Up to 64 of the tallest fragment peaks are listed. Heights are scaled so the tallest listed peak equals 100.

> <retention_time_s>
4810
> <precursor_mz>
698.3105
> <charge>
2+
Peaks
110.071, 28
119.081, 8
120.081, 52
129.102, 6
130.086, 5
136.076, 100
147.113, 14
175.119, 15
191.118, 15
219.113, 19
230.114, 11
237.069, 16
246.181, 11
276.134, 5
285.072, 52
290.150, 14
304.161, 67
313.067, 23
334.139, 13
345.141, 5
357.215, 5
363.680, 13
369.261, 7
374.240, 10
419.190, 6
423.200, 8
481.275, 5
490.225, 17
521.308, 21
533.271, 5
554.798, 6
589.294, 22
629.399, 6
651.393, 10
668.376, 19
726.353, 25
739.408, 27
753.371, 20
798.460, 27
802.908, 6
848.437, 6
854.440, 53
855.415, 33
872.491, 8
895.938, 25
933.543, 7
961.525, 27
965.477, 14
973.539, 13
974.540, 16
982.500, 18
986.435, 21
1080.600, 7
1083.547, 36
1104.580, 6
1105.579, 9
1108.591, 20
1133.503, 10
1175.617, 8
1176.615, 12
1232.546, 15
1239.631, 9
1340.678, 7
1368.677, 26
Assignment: YC[Methylthio]TQDAFFQVK
Posterior probability: 99%
Could also be: none
Chemical formula: C63H90N14O18S2; Mass error: +4.7 ppm; Explained intensity: 49%; Backbone bonds with an ion: 10 of 10; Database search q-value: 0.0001; Precursor neutral mass: 1394.606 Da; Stretches of unproven order: none
What each peak is:
| m/z | ion |
|---|---|
| 147.113 | y1 |
| 246.181 | y2 |
| 374.240 | y3 |
| 521.308 | y4 |
| 668.376 | y5 |
| 739.408 | y6 |
| 854.440 | y7 |
| 982.500 | y8 |
| 1083.547 | y9 |
| 1232.546 | y10 |
| 313.067 | b2 |
| 129.102 | y1-H2O |
| 130.086 | y1-NH3 |
| 357.215 | y3-NH3 |
| 965.477 | y8-NH3 |
| 533.271 | y9-H2O^2 |
| 285.072 | a2 |
| 191.118 | internal AF-CO |
| 219.113 | internal AF |
| 230.114 | internal TQ |
| 276.134 | internal FQ |
| 334.139 | internal DAF |
| 345.141 | internal TQD |
| 423.200 | internal FFQ |
| 120.081 | imm. F |
| 136.076 | imm. Y |

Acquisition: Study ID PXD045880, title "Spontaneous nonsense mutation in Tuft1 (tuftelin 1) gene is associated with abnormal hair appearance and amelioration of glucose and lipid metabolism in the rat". organism=Rattus norvegicus. Recorded for this sample: strain: BXH6 recombinant inbred; material: liver; genotype: Tuft1 nonsense mutant. Enzyme used for proteolysis: trypsin. Spectra from Orbitrap Exploris 480, fragmentation method HCD.